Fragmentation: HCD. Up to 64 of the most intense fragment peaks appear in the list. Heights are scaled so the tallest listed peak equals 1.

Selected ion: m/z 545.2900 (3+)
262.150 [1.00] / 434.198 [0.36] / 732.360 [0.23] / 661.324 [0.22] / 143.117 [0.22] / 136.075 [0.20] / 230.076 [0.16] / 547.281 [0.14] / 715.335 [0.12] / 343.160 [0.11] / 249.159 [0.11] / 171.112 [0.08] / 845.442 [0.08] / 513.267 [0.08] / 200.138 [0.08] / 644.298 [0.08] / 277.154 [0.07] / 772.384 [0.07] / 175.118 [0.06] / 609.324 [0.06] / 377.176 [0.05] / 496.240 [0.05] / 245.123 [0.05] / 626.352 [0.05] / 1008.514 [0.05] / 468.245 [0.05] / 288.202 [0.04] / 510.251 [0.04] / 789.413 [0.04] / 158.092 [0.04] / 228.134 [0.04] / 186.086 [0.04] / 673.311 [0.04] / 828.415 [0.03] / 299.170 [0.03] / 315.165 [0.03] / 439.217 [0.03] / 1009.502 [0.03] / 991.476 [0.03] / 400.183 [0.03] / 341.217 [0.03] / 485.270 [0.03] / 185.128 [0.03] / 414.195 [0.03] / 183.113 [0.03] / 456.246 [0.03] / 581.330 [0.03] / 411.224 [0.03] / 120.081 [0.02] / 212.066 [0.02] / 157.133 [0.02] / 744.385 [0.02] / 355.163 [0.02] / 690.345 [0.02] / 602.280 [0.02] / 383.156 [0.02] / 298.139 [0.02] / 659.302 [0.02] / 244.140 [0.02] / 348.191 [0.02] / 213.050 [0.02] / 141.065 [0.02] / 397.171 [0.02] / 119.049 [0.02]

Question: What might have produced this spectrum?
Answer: AVDNILYIANLGDSR [99%]

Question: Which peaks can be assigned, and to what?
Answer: y1+ = 175.118, y2+ = 262.150, y3+ = 377.176, y4+ = 434.198, y5+ = 547.281, y6+ = 661.324, y7+ = 732.360, y8+ = 845.442, y9+ = 1008.514, b2+ = 171.112, b4+ = 400.183, b5+ = 513.267, b6+ = 626.352, b7+ = 789.413, y1-NH3+ = 158.092, y2-H2O+ = 244.140, y2-NH3+ = 245.123, y6-NH3+ = 644.298, y7-NH3+ = 715.335, y8-NH3+ = 828.415, y9-NH3+ = 991.476, b4-NH3+ = 383.156, b5-NH3+ = 496.240, b6-NH3+ = 609.324, b7-NH3+ = 772.384, a2+ = 143.117, a5+ = 485.270, internal IA-CO = 157.133, internal IA = 185.128, internal AN = 186.086, internal NI-CO = 200.138, internal NI = 228.134, internal DN = 230.076, internal LY-CO = 249.159, internal LY = 277.154, internal IAN = 299.170, internal NIL = 341.217, internal DNI = 343.160, internal YIA = 348.191, internal DNIL = 456.246, imm(Y) = 136.075

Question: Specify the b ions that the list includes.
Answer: b2, b4, b5, b6 and b7.

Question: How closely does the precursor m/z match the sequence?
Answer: The calculated m/z is 545.2897, so the error is +0.6 ppm.

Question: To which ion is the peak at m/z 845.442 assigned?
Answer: m/z 845.442: y8+, the last 8 residues (IANLGDSR), charge 1+.